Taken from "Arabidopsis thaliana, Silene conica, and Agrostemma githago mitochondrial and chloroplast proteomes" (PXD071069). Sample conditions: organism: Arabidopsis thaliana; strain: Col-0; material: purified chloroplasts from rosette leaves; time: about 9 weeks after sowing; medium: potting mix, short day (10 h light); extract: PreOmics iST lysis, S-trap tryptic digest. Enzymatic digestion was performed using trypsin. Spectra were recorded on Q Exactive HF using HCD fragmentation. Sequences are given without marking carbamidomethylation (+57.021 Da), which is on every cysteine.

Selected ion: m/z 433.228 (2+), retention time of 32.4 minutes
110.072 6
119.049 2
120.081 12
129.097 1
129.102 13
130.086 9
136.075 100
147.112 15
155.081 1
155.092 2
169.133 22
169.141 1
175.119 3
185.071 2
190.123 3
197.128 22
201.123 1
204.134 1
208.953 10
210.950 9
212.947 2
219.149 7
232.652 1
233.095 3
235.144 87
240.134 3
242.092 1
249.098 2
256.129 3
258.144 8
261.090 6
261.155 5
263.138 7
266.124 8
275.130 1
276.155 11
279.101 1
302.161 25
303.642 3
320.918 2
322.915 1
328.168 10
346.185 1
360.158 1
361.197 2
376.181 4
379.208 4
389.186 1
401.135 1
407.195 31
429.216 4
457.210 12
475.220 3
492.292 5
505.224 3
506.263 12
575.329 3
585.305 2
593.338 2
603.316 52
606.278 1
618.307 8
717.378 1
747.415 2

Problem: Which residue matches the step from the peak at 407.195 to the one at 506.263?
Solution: The step is 99.068; valine (V) has residue mass 99.068 and matches it.

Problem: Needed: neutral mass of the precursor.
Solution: 864.441 Da, calculated as (m/z − 1.00728) × 2.

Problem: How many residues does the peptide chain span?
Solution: 7 residues long.

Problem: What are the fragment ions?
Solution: y1-H2O 129.102 | y1-NH3 130.086 | imm. Y 136.075 | y1 147.112 | int VP-CO 169.133 | int VP 197.128 | int ME-CO 233.095 | a2 235.144 | y2-H2O 258.144 | int ME 261.090 | b2 263.138 | y2 276.155 | y5²⁺ 302.161 | int PVM 328.168 | int VME 360.158 | y3-H2O 389.186 | y3 407.195 | int PVME 457.210 | y4 506.263 | y5-H2O 585.305 | y5 603.316

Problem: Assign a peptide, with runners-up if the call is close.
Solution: YVPVMEK [0.99]

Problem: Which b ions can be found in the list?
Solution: b2.

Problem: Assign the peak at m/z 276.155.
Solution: At m/z 276.155: y2, corresponding to the last 2 residues (EK), charge 1+.

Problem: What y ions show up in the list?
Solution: y1, y2, y3, y4 and y5.

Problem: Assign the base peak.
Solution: The ion at m/z 136.075 is imm. Y, corresponding to the immonium ion of tyrosine.